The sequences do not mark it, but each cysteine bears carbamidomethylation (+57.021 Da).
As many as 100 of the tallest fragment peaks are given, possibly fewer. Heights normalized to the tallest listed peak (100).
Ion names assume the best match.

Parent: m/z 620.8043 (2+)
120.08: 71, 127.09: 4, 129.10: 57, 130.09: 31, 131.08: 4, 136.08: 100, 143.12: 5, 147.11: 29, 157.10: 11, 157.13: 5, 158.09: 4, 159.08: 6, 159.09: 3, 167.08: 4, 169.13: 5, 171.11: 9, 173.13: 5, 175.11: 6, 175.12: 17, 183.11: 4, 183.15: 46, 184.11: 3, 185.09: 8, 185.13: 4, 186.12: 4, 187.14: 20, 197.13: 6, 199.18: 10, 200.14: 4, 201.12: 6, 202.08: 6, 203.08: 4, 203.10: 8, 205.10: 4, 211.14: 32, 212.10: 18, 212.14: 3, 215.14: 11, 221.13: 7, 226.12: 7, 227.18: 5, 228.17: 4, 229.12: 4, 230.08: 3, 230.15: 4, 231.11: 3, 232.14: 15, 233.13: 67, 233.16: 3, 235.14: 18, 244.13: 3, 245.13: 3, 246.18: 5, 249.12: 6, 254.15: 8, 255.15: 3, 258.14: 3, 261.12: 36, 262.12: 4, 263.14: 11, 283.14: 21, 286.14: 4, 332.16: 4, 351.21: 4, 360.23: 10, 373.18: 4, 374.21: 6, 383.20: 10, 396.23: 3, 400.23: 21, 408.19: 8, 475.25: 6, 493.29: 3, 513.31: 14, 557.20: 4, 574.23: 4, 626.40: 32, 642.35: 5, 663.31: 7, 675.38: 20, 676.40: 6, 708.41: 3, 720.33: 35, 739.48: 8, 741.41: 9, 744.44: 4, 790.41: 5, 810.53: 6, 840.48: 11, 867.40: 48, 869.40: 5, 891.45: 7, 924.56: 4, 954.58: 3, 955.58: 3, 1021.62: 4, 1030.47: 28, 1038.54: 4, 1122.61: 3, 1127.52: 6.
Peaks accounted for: 147.11 (y1), 246.18 (y2), 360.23 (y3), 475.25 (y4), 663.31 (y6), 332.16 (y6 2+), 720.33 (y7), 867.40 (y8), 1030.47 (y9), 1127.52 (y10), 211.14 (b2), 374.21 (b3), 129.10 (y1-H2O), 130.09 (y1-NH3), 183.15 (a2), 408.19 (int PYF), 120.08 (F immonium), 136.08 (Y immonium)
ID: LPYFGGMDNVK (prob. 99%)
Mods: none; Formula: C57H85N13O16S; Theoretical neutral mass: 1239.5958 Da; Precursor error: -1.4 ppm; Matched intensity: 44%; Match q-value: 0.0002; Residues whose order the peaks leave open: G6-M7
Probably co-isolated: VKVEGEVVPNAILIPQR, charge 3, m/z 621.03; its peaks: 175.12 (y1), 228.17 (b2), 400.23 (y3), 513.31 (y4), 626.40 (y5), 642.35 (b6), 739.48 (y6), 741.41 (b7), 810.53 (y7), 840.48 (b8), 924.56 (y8), 1021.62 (y9), 1122.61 (b11)

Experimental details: The digesting enzyme was trypsin. Spectra were recorded on Q Exactive HF using HCD fragmentation.